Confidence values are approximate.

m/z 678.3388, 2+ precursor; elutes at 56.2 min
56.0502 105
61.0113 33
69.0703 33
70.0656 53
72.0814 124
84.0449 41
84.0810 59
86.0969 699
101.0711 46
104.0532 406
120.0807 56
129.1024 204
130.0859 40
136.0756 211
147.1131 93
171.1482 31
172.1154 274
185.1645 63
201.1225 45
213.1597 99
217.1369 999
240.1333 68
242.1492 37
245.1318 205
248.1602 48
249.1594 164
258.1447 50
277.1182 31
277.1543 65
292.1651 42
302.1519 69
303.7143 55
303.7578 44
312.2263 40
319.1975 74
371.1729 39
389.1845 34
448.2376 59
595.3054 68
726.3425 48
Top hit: MLGSLQMFEATK
Match confidence: firm, 99%
Mods: none
Elemental formula: C59H98N14O18S2
Matched intensity: 71%
Bond coverage: 9 of 11
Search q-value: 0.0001
Measured neutral mass: 1354.663 Da
Residues the ladder does not order: M1-L2, L5-Q6
Peak annotations: 147.11 [y_1], 248.16 [y_2], 319.20 [y_3], 448.24 [y_4], 595.31 [y_5], 726.34 [y_6], 245.13 [b_2], 302.15 [b_3], 389.18 [b_4], 129.10 [y_1-18], 130.09 [y_1-17], 371.17 [b_4-18], 217.14 [a_2], 201.12 [int SL], 240.13 [int LGS-18], 242.15 [int LQ], 258.14 [int LGS], 277.12 [int FE], 84.04 [Imm-E-18], 84.08 [Imm-K-17], 86.10 [Imm-L/I], 101.07 [Imm-Q], 104.05 [Imm-M], 120.08 [Imm-F]

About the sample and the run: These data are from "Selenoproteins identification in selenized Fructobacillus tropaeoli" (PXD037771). Sample source (organism): Fructobacillus tropaeoli. Recorded for this sample: strain: CRL 2034; material: cell-free extract; medium: MRSf; time: 24 h growth; extract: size-exclusion chromatography selenium peak fraction, trypsin digest. Protein cleavage by trypsin. MS/MS on Q Exactive HF, fragmentation by HCD.